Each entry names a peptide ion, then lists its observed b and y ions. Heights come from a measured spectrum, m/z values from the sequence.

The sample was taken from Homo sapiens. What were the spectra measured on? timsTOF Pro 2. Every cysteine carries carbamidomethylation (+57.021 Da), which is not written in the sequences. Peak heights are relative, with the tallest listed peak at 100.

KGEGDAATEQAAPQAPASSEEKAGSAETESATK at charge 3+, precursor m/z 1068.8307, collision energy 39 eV
765.362 70 y7
890.416 100 y18(2+)
1013.453 68 b21(2+)
1051.490 65 y11
1074.009 77 y22(2+)
1109.527 48 y23(2+)
1129.512 15 b12
1354.623 32 b14

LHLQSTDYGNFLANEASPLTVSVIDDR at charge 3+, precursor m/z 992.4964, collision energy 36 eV
557.809 75 y10(2+)
617.325 26 y5
695.344 100 b12(2+)
704.357 67 y6
795.400 93 b7
852.405 59 b15(2+)
887.923 61 b16(2+)
904.473 47 y8
931.439 26 b17(2+)
1114.610 12 y10

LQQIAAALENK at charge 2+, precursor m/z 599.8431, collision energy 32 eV
242.150 29 b2
261.156 16 y2
370.208 60 b3
390.198 12 y3
483.293 32 b4
503.282 32 y4
554.330 13 b5
574.320 31 y5
625.367 26 b6
645.357 35 y6
696.404 3 b7
716.394 100 y7
809.488 7 b8
829.478 67 y8
957.536 69 y9
1052.573 10 b10
1085.595 20 y10

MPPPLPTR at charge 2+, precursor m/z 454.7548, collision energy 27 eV
229.101 2 b2
276.167 1 y2
326.153 5 b3
373.219 9 y3
423.206 1 b4
486.303 3 y4
536.290 1 b5
583.356 41 y5
633.343 1 b6
680.409 100 y6
734.391 1 b7
777.462 17 y7

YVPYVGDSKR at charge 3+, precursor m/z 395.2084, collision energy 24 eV
263.139 16 b2
303.214 28 y2
360.192 6 b3
390.246 37 y3
412.717 29 y7(2+)
461.243 41 y8(2+)
505.273 14 y4
562.294 59 y5
661.363 100 y6
679.345 6 b6
824.426 50 y7
881.404 18 b8

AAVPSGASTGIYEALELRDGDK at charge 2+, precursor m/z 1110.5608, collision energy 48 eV
319.161 68 y3
554.293 63 b7
590.289 100 y5
703.373 44 y6
832.416 13 y7
912.479 13 b11
1016.537 35 y9
1075.542 93 b12
1204.584 13 b13
1579.796 60 y14

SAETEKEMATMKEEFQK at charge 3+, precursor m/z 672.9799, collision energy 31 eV
422.240 64 y3
470.234 23 y7(2+)
518.209 55 b5
520.758 77 y8(2+)
539.740 62 b10(2+)
551.282 10 y4
556.276 28 y9(2+)
621.797 9 y10(2+)
646.304 19 b6
680.325 85 y5
686.318 34 y11(2+)
750.365 19 y12(2+)
775.347 57 b7
798.350 79 b14(2+)
808.420 50 y6
814.887 34 y13(2+)
865.410 39 y14(2+)
906.387 27 b8
929.932 100 y15(2+)
935.914 59 b16(2+)
939.460 26 y7
977.424 21 b9
1078.472 33 b10
1209.513 30 b11
1242.586 10 y10

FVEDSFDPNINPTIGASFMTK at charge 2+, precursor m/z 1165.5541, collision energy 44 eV
247.144 45 b2
376.187 17 b3
379.201 28 y3
491.214 26 b4
526.269 26 y4
578.246 45 b5
613.301 36 y5
684.339 28 y6
725.314 34 b6
741.360 61 y7
840.341 100 b7
854.444 39 y8
937.394 26 b8
955.492 34 y9
1051.437 7 b9
1052.545 32 y10
1164.521 53 b10
1166.587 68 y11
1278.564 20 b11
1279.672 9 y12
1375.616 21 b12
1490.767 21 y14
1589.748 18 b14
1605.794 7 y15

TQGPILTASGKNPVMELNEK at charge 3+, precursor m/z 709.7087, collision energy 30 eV
230.114 69 b2
287.135 36 b3
390.198 16 y3
431.721 49 y7(2+)
480.247 34 y8(2+)
497.272 26 b5
503.282 16 y4
584.820 55 b12(2+)
610.356 24 b6
629.827 70 y11(2+)
632.325 57 y5
633.346 39 b13(2+)
682.880 41 b14(2+)
708.861 76 y13(2+)
711.404 27 b7
759.385 31 y14(2+)
763.365 34 y6
782.441 22 b8
815.927 66 y15(2+)
862.434 14 y7
869.464 32 b17(2+)
869.473 7 b9
920.995 68 y17(2+)
926.485 33 b18(2+)
949.506 100 y18(2+)
959.487 43 y8
1073.530 18 y9

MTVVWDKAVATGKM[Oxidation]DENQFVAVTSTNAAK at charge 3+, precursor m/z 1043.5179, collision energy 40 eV
692.357 71 y7
732.339 60 b6
791.426 63 y8
825.405 99 b15(2+)
862.463 14 y9
961.531 52 y10
1084.511 64 b19(2+)
1099.542 56 y21(2+)
1101.576 100 b10
1135.060 62 y22(2+)
1202.624 14 b11
1219.098 30 b22(2+)

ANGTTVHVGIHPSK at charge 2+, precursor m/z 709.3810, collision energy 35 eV
331.198 68 y3
344.156 40 b4
445.204 48 b5
468.257 37 y4
544.273 21 b6
638.362 9 y6
681.331 57 b7
737.430 69 y7
780.400 82 b8
837.421 45 b9
874.489 43 y8
950.505 100 b10
973.558 39 y9
1074.605 74 y10
1087.564 40 b11
1232.675 27 y12

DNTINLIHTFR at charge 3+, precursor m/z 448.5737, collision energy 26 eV
230.077 38 b2
280.651 22 y4(2+)
322.187 26 y2
393.735 28 y6(2+)
423.235 40 y3
450.756 26 y7(2+)
507.298 58 y8(2+)
557.822 39 y9(2+)
560.294 100 y4
671.336 27 b6
673.378 93 y5
786.462 26 y6
900.505 31 y7